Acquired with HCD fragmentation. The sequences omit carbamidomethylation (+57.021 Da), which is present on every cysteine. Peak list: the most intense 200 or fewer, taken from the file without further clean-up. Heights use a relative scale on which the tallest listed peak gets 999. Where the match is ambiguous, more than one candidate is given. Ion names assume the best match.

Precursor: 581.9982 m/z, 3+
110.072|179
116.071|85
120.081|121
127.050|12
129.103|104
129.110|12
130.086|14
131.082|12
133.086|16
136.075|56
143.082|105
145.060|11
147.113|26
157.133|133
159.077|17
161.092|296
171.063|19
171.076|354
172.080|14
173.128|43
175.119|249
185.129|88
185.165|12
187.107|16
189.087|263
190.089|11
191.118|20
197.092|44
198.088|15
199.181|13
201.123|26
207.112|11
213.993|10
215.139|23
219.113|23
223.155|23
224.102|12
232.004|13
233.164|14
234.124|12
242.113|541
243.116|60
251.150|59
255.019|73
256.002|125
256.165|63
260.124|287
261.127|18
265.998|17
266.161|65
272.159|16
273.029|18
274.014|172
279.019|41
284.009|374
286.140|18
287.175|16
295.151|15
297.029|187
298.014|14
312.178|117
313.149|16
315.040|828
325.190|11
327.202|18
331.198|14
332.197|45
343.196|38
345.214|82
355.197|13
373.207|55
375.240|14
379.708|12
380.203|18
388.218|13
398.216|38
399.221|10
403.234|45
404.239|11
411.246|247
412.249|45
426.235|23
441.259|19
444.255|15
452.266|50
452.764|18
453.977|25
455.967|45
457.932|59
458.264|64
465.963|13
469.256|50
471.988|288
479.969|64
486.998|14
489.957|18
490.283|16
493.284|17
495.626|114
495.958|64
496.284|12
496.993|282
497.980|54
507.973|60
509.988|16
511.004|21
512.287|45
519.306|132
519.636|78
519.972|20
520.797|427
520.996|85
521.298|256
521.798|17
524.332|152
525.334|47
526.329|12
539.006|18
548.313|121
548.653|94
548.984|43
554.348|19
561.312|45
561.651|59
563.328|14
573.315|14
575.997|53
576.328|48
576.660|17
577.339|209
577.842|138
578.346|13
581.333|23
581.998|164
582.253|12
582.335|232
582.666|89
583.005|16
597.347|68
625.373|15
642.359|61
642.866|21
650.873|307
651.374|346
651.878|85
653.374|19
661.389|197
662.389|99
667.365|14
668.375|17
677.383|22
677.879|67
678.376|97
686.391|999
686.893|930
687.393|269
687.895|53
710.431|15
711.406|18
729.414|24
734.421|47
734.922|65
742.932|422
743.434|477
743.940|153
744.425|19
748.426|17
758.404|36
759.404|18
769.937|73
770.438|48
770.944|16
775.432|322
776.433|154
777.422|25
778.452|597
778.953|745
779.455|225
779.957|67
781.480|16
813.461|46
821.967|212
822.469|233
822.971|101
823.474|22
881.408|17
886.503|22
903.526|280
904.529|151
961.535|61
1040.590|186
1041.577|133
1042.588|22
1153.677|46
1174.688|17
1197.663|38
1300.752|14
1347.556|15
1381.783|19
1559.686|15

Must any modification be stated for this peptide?
No reportable modification.

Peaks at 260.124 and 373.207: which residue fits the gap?
It works out to 113.083, which fits leucine or isoleucine (L/I) (residue mass 113.084).

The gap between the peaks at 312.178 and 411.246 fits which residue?
It works out to 99.068, which fits valine (V) (residue mass 99.068).

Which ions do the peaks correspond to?
110.072 is immonium H; 120.081 is immonium F; 131.082 is int SA-28; 157.133 is int AI-28; 159.077 is int SA; 161.092 is a2; 171.076 is b2-18; 172.080 is b2-18+i; 175.119 is y1; 185.129 is int AI; 189.087 is b2; 190.089 is b2+i; 191.118 is int AF-28; 219.113 is int AF; 223.155 is int LH-28; 242.113 is b3-18; 243.116 is b3-18+i; 251.150 is int LH; 256.165 is int AIA; 260.124 is b3; 261.127 is b3+i; 266.161 is int HK; 272.159 is int SAI; 295.151 is y2-17; 312.178 is y2; 331.198 is y5(2+); 332.197 is int IAF; 343.196 is int SAIA; 345.214 is a4; 355.197 is b4-18; 373.207 is b4; 379.708 is y6-17(2+); 380.203 is int HKN; 388.218 is y6(2+); 398.216 is int FLH; 399.221 is int FLH+i; 403.234 is int AIAF; 404.239 is int AIAF+i; 411.246 is y3; 412.249 is y3+i; 426.235 is b5-18; 452.266 is y7(2+); 452.764 is y7(2+)+i; 469.256 is int AFLH; 493.284 is int LHKN; 495.626 is y12(3+); 495.958 is y12(3+)+i; 512.287 is y8-17(2+); 519.306 is y13(3+); 519.636 is y13(3+)+i; 519.972 is y13(3+)+2i; 520.797 is y8(2+); 521.298 is y8(2+)+i; 521.798 is y8(2+)+2i; 524.332 is y4; 525.334 is y4+i; 548.313 is y14(3+); 575.997 is precursor-18(3+); 576.328 is precursor-18(3+)+i; 576.660 is precursor-18(3+)+2i; 577.339 is y9(2+); 577.842 is y9(2+)+i; 578.346 is y9(2+)+2i; 581.998 is precursor(3+); 582.335 is precursor(3+)+i; 582.666 is precursor(3+)+2i; 583.005 is precursor(3+)+3i; 642.359 is y10-17(2+); 642.866 is y10-17(2+)+i; 650.873 is y10(2+); 651.374 is y10(2+)+i; 651.878 is y10(2+)+2i; 661.389 is y5; 662.389 is y5+i; 677.879 is y11-17(2+); 678.376 is y11-17(2+)+i; 686.391 is y11(2+); 686.893 is y11(2+)+i; 687.393 is y11(2+)+2i; 687.895 is y11(2+)+3i; 734.421 is y12-17(2+); 734.922 is y12-17(2+)+i; 742.932 is y12(2+); 743.434 is y12(2+)+i; 743.940 is y12(2+)+2i; 758.404 is y6-17; 759.404 is y6-17+i; 769.937 is y13-17(2+); 770.438 is y13-17(2+)+i; 770.944 is y13-17(2+)+2i; 775.432 is y6; 776.433 is y6+i; 778.452 is y13(2+); 778.953 is y13(2+)+i; 779.455 is y13(2+)+2i; 779.957 is y13(2+)+3i; 813.461 is y14-17(2+); 821.967 is y14(2+); 822.469 is y14(2+)+i; 822.971 is y14(2+)+2i; 823.474 is y14(2+)+3i; 886.503 is y7-17; 903.526 is y7; 904.529 is y7+i; 1040.590 is y8; 1153.677 is y9

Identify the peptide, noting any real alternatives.
TSAIAFLHKNHIVHR
Conf.: 99%